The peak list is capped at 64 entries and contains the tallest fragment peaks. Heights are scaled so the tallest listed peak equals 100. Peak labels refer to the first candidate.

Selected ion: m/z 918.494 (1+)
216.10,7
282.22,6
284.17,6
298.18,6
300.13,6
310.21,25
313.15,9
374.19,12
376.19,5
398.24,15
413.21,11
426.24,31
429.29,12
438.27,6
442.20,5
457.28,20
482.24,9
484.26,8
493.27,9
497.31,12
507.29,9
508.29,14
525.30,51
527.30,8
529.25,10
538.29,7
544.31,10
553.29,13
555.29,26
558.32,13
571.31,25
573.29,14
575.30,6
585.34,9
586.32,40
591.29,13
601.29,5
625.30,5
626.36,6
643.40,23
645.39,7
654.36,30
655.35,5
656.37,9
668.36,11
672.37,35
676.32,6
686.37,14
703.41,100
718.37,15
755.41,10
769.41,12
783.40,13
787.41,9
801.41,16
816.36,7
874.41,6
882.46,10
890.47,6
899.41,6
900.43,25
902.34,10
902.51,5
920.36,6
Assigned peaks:
| m/z | ion |
|---|---|
| 493.27 | y4+ |
| 703.41 | y6+ |
| 216.10 | b2+ |
| 313.15 | b3+ |
| 426.24 | b4+ |
| 525.30 | b5+ |
| 672.37 | b6+ |
| 801.41 | b7+ |
| 376.19 | y3-H2O+ |
| 507.29 | b5-H2O+ |
| 508.29 | b5-NH3+ |
| 654.36 | b6-H2O+ |
| 655.35 | b6-NH3+ |
| 783.40 | b7-H2O+ |
| 398.24 | a4+ |
| 497.31 | a5+ |
| 310.21 | int. PIV |
| 438.27 | int. QPIV |
| 457.28 | int. PIVF |
| 586.32 | int. PIVFE |
Candidates:
1. SQPIVFEV 0.99
Modifications: none; Elemental formula: C43H67N9O13; Theoretical neutral mass: 917.4858 Da; Share of listed intensity explained: 50%; Bonds covered: 6 of 7; Observed mass: 917.487 Da; Stretches of unproven order: S1-Q2

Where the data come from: Source species: Homo sapiens. The study asks how interferon-alpha changes the HLA class I peptide repertoire presented by pancreatic beta cells, relevant to type 1 diabetes. This dataset holds the validation arm: HLA-I-bound peptides eluted from untreated primary human islet preparations from two non-diabetic donors, each injected twice. Sample preparation did not include digestion with a protease. Mass spectrometer used: timsTOF SCP.